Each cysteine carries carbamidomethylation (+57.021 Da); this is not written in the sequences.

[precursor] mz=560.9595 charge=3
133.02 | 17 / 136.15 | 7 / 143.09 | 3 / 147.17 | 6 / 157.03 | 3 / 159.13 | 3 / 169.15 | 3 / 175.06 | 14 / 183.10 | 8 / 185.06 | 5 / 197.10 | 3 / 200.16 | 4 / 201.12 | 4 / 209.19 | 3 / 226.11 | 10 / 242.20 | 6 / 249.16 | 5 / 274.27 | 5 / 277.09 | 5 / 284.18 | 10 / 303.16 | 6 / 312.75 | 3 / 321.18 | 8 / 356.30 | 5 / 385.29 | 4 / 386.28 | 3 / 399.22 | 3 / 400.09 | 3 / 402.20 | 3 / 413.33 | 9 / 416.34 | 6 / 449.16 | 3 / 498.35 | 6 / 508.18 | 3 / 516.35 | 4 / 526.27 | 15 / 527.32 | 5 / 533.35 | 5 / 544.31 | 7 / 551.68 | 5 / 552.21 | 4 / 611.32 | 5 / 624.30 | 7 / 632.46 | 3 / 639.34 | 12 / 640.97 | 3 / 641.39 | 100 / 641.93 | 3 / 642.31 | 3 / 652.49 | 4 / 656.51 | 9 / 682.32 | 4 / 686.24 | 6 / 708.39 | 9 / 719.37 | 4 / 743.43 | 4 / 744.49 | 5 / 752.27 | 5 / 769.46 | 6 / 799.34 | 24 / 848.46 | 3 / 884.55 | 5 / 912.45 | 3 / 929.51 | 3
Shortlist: {"LPGEELCLQPQIQR": 0.99}
Calculated mass: 1679.8665 Da; Bond coverage: 9 of 13; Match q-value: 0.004; Neutral mass: 1679.857 Da
Peaks accounted for: 175.06 is y1, 183.10 is a2, 303.16 is y2, 321.18 is y5^2+, 399.22 is y3-NH3, 416.34 is y3, 526.27 is b5, 544.31 is y4, 639.34 is b6, 641.39 is y5, 769.46 is y6, 799.34 is b7, 912.45 is b8

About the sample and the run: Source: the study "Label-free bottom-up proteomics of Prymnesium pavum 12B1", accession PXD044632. Biological source: Prymnesium parvum. Digested with trypsin. Peptides were fragmented with HCD and the spectra were recorded on Orbitrap Fusion. Low-resolution MS/MS; allow 0.5 m/z on fragment masses.